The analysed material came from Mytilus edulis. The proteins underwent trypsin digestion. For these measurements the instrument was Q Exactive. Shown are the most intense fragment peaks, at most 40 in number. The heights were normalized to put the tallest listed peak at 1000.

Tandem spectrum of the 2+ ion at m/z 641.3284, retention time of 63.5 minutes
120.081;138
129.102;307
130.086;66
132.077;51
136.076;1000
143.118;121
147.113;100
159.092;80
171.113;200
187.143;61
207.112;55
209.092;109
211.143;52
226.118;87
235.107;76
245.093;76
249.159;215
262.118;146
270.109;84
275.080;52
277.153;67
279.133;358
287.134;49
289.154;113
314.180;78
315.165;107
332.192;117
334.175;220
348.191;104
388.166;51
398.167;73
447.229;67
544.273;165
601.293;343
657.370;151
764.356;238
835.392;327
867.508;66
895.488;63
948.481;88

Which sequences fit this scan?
{"VAYIAYGPDQGK": "99%"}

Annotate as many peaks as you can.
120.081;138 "unknown"
129.102;307 "y1-H2O"
130.086;66 "y1-NH3"
132.077;51 "unknown"
136.076;1000 "immonium Y"
143.118;121 "a2"
147.113;100 "y1"
159.092;80 "unknown"
171.113;200 "b2"
187.143;61 "unknown"
207.112;55 "int. AY-CO"
209.092;109 "unknown"
211.143;52 "unknown"
226.118;87 "unknown"
235.107;76 "int. AY"
245.093;76 "unknown"
249.159;215 "int. YI-CO"
262.118;146 "unknown"
270.109;84 "int. GPD"
275.080;52 "unknown"
277.153;67 "int. YI"
279.133;358 "unknown"
287.134;49 "unknown"
289.154;113 "unknown"
314.180;78 "y3-H2O"
315.165;107 "y3-NH3"
332.192;117 "y3"
334.175;220 "b3"
348.191;104 "int. AYI"
388.166;51 "unknown"
398.167;73 "int. GPDQ"
447.229;67 "unknown"
544.273;165 "y5"
601.293;343 "y6"
657.370;151 "unknown"
764.356;238 "y7"
835.392;327 "y8"
867.508;66 "unknown"
895.488;63 "unknown"
948.481;88 "y9"

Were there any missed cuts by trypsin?
Zero.

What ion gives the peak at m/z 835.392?
The signal at m/z 835.392 is annotated y8: the last 8 residues (AYGPDQGK), charge 1+.

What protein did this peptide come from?
Large ribosomal subunit protein eL14 (MEDL_40160, A0A8S3T0N7), residues 14 to 25.